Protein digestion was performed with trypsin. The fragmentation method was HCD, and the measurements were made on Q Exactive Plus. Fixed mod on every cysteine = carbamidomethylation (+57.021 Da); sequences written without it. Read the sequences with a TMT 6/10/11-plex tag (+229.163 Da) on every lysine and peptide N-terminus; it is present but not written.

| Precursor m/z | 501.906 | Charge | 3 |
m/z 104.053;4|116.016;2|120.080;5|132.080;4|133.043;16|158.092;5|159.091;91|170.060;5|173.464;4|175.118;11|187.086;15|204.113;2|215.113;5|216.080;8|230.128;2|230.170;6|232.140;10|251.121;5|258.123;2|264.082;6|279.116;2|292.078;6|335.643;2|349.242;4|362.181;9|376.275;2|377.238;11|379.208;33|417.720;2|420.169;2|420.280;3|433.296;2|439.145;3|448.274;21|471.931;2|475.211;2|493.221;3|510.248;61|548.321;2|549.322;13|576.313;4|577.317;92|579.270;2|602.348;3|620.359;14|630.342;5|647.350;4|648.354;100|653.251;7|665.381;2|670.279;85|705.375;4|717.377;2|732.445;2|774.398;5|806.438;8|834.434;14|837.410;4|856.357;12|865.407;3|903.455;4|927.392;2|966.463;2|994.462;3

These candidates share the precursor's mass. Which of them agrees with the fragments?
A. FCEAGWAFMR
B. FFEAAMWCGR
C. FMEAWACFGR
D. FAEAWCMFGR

FAEAWCMFGR, candidate D. Matched b and y ions per candidate: 2 for A, 3 for B, 4 for C and 14 for D.

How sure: confident
Ion assignments: [(104.05, "immonium M"), (120.08, "immonium F"), (133.04, "immonium C(cam)"), (158.09, "y1-NH3"), (159.09, "immonium W"), (175.12, "y1"), (215.11, "y2-NH3"), (230.13, "int. AW-CO"), (230.17, "whole tag"), (232.14, "y2"), (251.12, "int. MF-CO"), (258.12, "int. AW"), (264.08, "int. CM-CO"), (279.12, "int. MF"), (292.08, "int. CM"), (335.64, "y5²⁺"), (349.24, "a1"), (362.18, "y3-NH3"), (377.24, "b1"), (379.21, "y3"), (420.17, "y6-NH3²⁺"), (420.28, "a2"), (439.15, "int. CMF"), (448.27, "b2"), (493.22, "y4-NH3"), (510.25, "y4"), (549.32, "a3"), (577.32, "b3"), (620.36, "a4"), (630.34, "b4-H2O"), (648.35, "b4"), (653.25, "y5-NH3"), (670.28, "y5"), (806.44, "a5"), (834.43, "b5"), (856.36, "y6"), (927.39, "y7"), (966.46, "a6"), (994.46, "b6")]